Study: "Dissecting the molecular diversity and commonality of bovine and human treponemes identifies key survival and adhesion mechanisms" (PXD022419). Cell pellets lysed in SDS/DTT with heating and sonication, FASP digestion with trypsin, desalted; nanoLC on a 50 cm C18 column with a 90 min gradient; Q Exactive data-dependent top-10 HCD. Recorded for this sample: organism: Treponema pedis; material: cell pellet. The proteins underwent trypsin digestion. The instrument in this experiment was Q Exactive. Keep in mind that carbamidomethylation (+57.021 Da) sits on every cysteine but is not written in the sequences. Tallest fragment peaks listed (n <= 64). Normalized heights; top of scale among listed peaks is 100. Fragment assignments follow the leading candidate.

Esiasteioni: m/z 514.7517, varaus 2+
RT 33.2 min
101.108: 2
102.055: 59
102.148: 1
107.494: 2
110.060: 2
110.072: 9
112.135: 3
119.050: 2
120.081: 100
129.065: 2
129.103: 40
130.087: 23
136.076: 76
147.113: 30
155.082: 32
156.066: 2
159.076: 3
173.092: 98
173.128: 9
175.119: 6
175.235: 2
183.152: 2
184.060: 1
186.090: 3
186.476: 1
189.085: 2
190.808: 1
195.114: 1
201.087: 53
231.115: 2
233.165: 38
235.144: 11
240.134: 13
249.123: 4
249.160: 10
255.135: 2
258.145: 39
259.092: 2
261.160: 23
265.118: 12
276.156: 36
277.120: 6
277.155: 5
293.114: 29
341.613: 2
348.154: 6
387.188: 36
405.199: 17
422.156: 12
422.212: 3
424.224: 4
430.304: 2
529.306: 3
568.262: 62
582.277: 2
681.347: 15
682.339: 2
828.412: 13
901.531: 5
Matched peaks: [(101.108, "immonium K"), (102.055, "immonium E"), (120.081, "immonium F"), (129.103, "y1-H2O"), (130.087, "y1-NH3"), (136.076, "immonium Y"), (147.113, "y1"), (173.092, "a2"), (201.087, "b2"), (233.165, "internal-FI-CO"), (249.123, "internal-EF-CO"), (249.160, "internal-IY-CO"), (258.145, "y2-H2O"), (259.092, "internal-EE"), (261.160, "internal-FI"), (265.118, "internal-YE-CO"), (276.156, "y2"), (277.120, "internal-EF"), (277.155, "internal-IY"), (293.114, "internal-YE"), (348.154, "b3"), (387.188, "y3-H2O"), (405.199, "y3"), (422.156, "internal-YEE"), (424.224, "internal-FIY"), (568.262, "y4"), (681.347, "y5"), (828.412, "y6")]
ID: AEFIYEEK (99%)
Modifications: none; Calculated monoisotopic mass: 1027.4862 Da; Error: +2.5 ppm; Matched intensity: 87%; Cleavages seen: 6 of 7; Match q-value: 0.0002; Precursor neutral mass: 1027.489 Da